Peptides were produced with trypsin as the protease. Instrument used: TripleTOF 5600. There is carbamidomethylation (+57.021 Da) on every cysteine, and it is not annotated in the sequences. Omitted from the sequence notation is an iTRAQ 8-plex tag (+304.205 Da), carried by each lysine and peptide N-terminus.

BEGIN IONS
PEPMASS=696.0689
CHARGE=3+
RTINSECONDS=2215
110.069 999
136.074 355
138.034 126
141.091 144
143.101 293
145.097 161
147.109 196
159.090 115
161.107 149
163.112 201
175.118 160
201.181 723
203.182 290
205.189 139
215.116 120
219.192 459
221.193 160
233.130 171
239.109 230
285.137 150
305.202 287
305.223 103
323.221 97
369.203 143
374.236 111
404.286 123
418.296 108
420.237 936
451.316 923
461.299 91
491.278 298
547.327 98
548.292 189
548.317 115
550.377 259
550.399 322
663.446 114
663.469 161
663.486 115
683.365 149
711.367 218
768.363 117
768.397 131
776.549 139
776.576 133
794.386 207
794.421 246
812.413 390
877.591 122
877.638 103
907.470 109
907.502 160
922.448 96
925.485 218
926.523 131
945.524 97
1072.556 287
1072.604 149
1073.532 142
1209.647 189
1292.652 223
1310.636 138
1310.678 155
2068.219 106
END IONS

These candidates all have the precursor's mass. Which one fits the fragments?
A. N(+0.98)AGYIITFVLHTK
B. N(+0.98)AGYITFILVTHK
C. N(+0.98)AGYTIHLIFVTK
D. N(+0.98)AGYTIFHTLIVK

D. Matched b and y ions stand at 5 for A, 7 for B, 7 for C and 13 for D.

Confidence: secure
Explained peaks: 110.069: immonium H; 136.074: immonium Y; 420.237: b1; 451.316: y1; 491.278: b2; 548.292: b3; 550.377: y2; 663.469: y3; 683.365: a4; 711.367: b4; 776.549: y4; 794.386: b5-H2O; 812.413: b5; 877.591: y5; 907.470: b6-H2O; 925.485: b6; 1072.556: b7; 1292.652: b9-H2O; 1310.678: b9